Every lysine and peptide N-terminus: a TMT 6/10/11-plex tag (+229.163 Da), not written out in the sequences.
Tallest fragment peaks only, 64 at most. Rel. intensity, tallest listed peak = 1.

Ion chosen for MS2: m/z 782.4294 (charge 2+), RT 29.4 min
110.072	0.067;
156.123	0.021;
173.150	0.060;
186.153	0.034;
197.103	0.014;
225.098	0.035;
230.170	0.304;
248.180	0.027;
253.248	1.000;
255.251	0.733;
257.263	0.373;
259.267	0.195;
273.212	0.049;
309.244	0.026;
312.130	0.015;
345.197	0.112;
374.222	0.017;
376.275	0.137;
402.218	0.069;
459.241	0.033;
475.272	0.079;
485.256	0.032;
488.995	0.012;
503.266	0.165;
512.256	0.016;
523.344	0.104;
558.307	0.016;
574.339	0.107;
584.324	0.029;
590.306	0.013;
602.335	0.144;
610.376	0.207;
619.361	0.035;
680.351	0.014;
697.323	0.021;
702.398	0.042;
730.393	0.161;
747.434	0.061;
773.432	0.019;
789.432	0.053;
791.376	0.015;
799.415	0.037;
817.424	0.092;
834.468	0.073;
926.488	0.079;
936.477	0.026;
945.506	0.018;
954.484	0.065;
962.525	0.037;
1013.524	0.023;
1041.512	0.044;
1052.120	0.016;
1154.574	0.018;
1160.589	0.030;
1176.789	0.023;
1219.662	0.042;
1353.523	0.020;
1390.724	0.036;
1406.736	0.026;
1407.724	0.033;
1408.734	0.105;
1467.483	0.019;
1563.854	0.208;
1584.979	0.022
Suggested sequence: DGTVQSHSFK, probability 99%
Mass error: -1.0 ppm
Backbone bonds with an ion: 9 of 9
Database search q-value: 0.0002
Order not fixed by the main ion series: none
Interpreted peaks: imm(H) at 110.07 | tag ion at 230.17 | internal-SHS at 312.13 | b1 at 345.20 | a2 at 374.22 | y1 at 376.28 | b2 at 402.22 | a3 at 475.27 | b3-18 at 485.26 | b3 at 503.27 | b8-18^2 at 512.26 | y2 at 523.34 | a4 at 574.34 | b4-18 at 584.32 | b4 at 602.34 | y3 at 610.38 | a5 at 702.40 | b5 at 730.39 | y4 at 747.43 | prec-18^2 at 773.43 | a6 at 789.43 | b6-18 at 799.42 | b6 at 817.42 | y5 at 834.47 | a7 at 926.49 | b7-18 at 936.48 | y6-17 at 945.51 | b7 at 954.48 | y6 at 962.53 | a8 at 1013.52 | b8 at 1041.51 | y9 at 1219.66 | prec at 1563.85

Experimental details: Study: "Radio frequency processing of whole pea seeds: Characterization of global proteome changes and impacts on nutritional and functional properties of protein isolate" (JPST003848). The sample under study is from Lathyrus oleraceus subsp. oleraceus. Sample details: material: seed protein isolate. Digestion was done with trypsin. What were the spectra measured on? Q Exactive.